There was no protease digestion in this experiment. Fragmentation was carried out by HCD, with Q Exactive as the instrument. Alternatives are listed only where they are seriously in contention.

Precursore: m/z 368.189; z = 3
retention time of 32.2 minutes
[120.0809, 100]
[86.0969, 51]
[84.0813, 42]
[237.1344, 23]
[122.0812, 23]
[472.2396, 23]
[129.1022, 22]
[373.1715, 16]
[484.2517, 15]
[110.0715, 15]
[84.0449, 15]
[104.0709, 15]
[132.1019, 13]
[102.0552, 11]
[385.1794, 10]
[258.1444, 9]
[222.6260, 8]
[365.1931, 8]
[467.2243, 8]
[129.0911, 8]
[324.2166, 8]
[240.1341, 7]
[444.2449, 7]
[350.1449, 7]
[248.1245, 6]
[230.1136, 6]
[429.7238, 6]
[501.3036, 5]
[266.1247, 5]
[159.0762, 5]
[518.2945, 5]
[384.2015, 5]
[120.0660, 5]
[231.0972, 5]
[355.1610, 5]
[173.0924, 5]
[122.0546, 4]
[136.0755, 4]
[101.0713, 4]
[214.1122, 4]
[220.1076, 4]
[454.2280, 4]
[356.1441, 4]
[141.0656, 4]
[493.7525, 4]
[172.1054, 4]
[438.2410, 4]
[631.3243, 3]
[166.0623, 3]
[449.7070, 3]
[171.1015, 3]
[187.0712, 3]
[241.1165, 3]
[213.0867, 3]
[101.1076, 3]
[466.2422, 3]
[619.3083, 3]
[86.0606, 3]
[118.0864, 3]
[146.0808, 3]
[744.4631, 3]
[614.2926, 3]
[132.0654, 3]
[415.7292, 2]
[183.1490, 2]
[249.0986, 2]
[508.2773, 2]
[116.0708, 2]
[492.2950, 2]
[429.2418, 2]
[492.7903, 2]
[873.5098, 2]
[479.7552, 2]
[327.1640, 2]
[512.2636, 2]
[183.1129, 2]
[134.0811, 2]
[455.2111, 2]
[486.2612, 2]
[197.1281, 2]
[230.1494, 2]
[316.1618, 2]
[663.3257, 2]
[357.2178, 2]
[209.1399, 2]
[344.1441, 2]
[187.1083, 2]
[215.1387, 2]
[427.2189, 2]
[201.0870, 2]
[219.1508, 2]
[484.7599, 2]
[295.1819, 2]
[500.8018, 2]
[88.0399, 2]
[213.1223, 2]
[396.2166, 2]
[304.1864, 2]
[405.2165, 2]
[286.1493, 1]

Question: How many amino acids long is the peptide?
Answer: A total of 9 residues.

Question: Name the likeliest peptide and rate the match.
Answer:
1. KEDVFVHQT, almost certain

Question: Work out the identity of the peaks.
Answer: y1 at 120.07, y2 at 248.12, y3 at 385.18, y4 at 484.25, y5 at 631.32, y5(2+) at 316.16, b2 at 258.14, b3 at 373.17, b4 at 472.24, b5 at 619.31, y1-H2O at 102.06, y2-H2O at 230.11, y2-NH3 at 231.10, y4-H2O at 466.24, y4-NH3 at 467.22, y5-NH3 at 614.29, b2-H2O at 240.13, b2-NH3 at 241.12, b3-H2O at 355.16, b3-NH3 at 356.14, b4-H2O at 454.23, b4-NH3 at 455.21, a1 at 101.11, a2 at 230.15, a4 at 444.24, int(EDV) at 344.14, int(VHQ) at 365.19, int(FVH) at 384.20, int(FVHQ) at 512.26, imm E-H2O at 84.04, imm K-NH3 at 84.08, imm D at 88.04, imm Q at 101.07, imm H at 110.07, imm F at 120.08